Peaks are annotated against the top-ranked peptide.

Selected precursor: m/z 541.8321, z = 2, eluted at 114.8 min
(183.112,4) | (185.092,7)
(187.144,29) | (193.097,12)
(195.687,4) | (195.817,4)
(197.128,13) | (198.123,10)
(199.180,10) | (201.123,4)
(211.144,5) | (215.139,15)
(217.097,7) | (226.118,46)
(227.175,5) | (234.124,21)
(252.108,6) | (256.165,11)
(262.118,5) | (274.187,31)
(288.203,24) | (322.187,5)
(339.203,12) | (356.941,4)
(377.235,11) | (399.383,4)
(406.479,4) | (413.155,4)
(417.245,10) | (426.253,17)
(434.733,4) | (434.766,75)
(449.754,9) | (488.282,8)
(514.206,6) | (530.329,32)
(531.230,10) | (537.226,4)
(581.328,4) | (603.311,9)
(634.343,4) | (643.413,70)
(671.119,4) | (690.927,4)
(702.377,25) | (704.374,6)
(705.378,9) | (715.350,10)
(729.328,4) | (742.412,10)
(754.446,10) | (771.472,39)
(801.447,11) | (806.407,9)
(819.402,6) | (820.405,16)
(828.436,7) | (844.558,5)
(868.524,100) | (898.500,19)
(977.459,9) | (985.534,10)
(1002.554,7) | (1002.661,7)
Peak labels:
m/z 288.203: y2 +LR
m/z 417.245: y3 +E
m/z 530.329: y4 +I
m/z 643.413: y5 +I
m/z 771.472: y6 +Q
m/z 868.524: y7 +P
m/z 434.766: y7²⁺
m/z 215.139: b2 +IT
m/z 754.446: y6-NH3
m/z 377.235: y6-H2O²⁺
m/z 426.253: y7-NH3²⁺
m/z 197.128: b2-H2O
m/z 187.144: a2
m/z 198.123: internal PQ-CO
m/z 199.180: internal II-CO
m/z 226.118: internal PQ
m/z 227.175: internal II
m/z 339.203: internal PQI
m/z 581.328: internal PQIIE
Candidates:
  ITPQIIELR (99%)
Molecular formula: C49H87N13O14; Calculated mass: 1081.6495 Da; Mass error: +0.1 ppm; Intensity explained: 59%; From protein: L-aspartate oxidase (nadB, Q8KEX1); Observed mass: 1081.650 Da; Order not shown by the fragments: I1-T2, L8-R9

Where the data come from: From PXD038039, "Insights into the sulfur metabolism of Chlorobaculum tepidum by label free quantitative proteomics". The sample analysed here came from Chlorobaculum tepidum TLS. The sample: material: whole cell lysate; time: 20 hours post incubation. Digestion was done with trypsin. Method used for fragmentation: HCD.